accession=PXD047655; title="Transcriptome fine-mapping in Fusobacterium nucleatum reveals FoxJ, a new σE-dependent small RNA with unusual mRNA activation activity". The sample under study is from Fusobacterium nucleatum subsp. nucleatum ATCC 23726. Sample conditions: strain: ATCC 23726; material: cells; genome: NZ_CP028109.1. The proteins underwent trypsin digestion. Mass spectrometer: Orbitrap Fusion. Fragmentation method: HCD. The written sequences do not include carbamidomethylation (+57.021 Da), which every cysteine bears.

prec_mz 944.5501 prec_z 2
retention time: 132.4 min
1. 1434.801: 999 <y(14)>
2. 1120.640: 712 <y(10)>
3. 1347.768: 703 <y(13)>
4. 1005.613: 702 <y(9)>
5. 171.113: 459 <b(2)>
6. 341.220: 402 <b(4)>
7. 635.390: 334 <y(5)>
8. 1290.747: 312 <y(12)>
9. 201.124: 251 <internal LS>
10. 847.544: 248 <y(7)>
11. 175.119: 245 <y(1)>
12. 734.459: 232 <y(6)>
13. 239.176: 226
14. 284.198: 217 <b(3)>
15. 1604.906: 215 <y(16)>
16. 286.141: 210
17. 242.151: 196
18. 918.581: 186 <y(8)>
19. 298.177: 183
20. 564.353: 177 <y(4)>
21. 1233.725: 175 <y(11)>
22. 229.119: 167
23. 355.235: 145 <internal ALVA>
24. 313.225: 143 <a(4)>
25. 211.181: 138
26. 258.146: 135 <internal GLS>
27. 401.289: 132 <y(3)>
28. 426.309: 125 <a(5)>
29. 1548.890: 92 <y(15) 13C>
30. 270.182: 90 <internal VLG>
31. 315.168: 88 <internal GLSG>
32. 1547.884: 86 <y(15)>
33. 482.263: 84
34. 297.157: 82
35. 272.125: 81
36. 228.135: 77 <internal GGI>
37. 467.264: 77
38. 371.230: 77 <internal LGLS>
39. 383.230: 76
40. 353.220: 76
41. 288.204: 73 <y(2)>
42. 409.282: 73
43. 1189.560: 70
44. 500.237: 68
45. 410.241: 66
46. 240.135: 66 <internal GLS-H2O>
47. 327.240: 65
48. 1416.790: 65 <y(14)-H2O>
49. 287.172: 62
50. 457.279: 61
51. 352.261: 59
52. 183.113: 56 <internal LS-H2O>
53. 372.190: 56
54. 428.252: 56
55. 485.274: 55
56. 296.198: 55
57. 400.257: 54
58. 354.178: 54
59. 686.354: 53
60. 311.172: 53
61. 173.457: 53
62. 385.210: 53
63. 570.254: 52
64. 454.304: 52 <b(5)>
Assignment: AVLGLSGGIDSALVAYLLR (confidence 0.99)
Formula: C86H146N22O25
Mass error: +1.4 ppm
Intensity explained: 75%
Protein match: NH(3)-dependent NAD(+) synthetase (nadE, Q8REA7)
Protein positions: 31-49
Precursor neutral mass: 1887.086 Da
Stretches of unproven order: A1-V2
Another precursor seems to contribute: DLGVDVVLECTGFFTSK, 2+, precursor 943.97. Ions: b(2) 229.12, b(3) 286.14, b(4) 385.21, y(4) 482.26, b(5) 500.24, y(6) 686.35, y(10) 1189.56